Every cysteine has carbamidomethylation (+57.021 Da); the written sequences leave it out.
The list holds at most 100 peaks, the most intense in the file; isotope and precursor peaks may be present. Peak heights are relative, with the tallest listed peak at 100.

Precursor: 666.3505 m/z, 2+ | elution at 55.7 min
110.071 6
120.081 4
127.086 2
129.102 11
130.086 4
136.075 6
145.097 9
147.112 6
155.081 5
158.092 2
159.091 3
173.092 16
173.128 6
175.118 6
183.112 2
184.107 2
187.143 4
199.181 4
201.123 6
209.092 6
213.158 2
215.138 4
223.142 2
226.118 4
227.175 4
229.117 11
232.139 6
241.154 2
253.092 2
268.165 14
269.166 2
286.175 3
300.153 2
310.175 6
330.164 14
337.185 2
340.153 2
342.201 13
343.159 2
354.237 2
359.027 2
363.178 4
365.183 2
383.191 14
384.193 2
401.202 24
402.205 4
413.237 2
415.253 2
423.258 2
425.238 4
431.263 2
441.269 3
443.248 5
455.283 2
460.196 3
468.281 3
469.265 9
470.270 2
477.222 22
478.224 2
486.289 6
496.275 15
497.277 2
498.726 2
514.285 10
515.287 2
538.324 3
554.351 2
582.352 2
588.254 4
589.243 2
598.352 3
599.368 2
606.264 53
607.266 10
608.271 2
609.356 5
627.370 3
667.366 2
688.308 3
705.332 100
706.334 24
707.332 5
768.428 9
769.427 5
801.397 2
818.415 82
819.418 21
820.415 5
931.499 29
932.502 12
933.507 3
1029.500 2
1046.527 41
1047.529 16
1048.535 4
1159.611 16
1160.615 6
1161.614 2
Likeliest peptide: ATLDLLVENMGR [0.99]
PTMs: none; Chemical formula: C56H98N16O19S; Calculated monoisotopic mass: 1330.6915 Da; Precursor error: -3.8 ppm; Matched intensity: 83%; From protein: Beta-galactosidase (GLB1, P16278); Location: 471-482; Stretches of unproven order: A1-T2
Fragment matches: a2 (145.097); b2-H2O (155.081); y1-NH3 (158.092); b2 (173.092); y1 (175.118); internal TL-CO (187.143); internal LL-CO (199.181); internal LD-CO (201.123); internal LV (213.158); internal TL (215.138); internal LL (227.175); internal LD (229.117); y2 (232.139); b3-H2O (268.165); b3-H2O 13C (269.166); b3 (286.175); internal TLD (330.164); internal LDL (342.201); internal VEN (343.159); y3 (363.178); b4-H2O (383.191); b4-H2O 13C (384.193); b4 (401.202); b4 13C (402.205); internal DLLV (441.269); internal TLDL (443.248); internal LDLL (455.283); y4-NH3 (460.196); y4 (477.222); y4 13C (478.224); a5 (486.289); b5-H2O (496.275); b5-H2O 13C (497.277); b5 (514.285); b5 13C (515.287); y5-H2O (588.254); y5-NH3 (589.243); y5 (606.264); y5 13C (607.266); y5 13C2 (608.271); b6-H2O (609.356); b6 (627.370); y6-NH3 (688.308); y6 (705.332); y6 13C (706.334); y6 13C2 (707.332); y7-NH3 (801.397); y7 (818.415); y7 13C (819.418); y7 13C2 (820.415); y8 (931.499); y8 13C (932.502); y8 13C2 (933.507); y9-NH3 (1029.500); y9 (1046.527); y9 13C (1047.529); y9 13C2 (1048.535); y10 (1159.611); y10 13C (1160.615); y10 13C2 (1161.614)

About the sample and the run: Species of origin: Homo sapiens. For these spectra the fragmentation method was HCD.